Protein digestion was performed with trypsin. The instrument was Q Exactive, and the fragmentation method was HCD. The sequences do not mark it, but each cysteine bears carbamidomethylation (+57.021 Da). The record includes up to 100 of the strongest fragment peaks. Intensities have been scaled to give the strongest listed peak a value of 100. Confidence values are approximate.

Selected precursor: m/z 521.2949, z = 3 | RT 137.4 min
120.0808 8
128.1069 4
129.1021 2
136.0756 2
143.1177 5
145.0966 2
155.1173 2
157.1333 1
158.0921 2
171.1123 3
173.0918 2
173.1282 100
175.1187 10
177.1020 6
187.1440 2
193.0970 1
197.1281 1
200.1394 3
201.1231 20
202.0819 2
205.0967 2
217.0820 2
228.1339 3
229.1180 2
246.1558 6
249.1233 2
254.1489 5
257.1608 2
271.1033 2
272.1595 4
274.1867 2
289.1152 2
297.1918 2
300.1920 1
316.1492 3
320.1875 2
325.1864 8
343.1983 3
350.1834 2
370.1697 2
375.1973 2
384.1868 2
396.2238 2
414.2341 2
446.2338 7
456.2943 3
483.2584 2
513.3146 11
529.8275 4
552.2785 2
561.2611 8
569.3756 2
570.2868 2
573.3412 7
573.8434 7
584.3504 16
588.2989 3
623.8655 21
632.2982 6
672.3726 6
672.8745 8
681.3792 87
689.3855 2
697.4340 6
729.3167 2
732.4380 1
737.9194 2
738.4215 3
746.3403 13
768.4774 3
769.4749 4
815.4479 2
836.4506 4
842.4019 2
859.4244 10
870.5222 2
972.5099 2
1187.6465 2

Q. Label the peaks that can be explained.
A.
175.1187: y1 +R
274.1867: y2 +V
569.3756: y5 +PVV
732.4380: y6 +Y
529.8275: y9++ +GIR
573.3412: y10++ +S
623.8655: y11++ +T
681.3792: y12++ +D
737.9194: y13++ +I
201.1231: b2 +SI
316.1492: b3 +D
158.0921: y1-NH3
257.1608: y2-NH3
672.3726: y12-H2O++
173.1282: a2
143.1177: int. GI-CO
171.1123: int. GI
197.1281: int. PV
217.0820: int. DT
229.1180: int. ID
136.0756: imm Y
573.8434: y10++ M+1
672.8745: y12-H2O++ M+1
738.4215: y13++ M+1

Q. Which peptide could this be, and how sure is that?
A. SIDTSGIRYPVVVR
Certainty: 99%
Could also be: n/a

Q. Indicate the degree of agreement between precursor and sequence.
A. The m/z calculates to 521.2947, so the error is +0.3 ppm.

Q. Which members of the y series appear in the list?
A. y1, y2, y5, y6, y9, y10, y11, y12 and y13.

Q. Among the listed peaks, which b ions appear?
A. b2 and b3.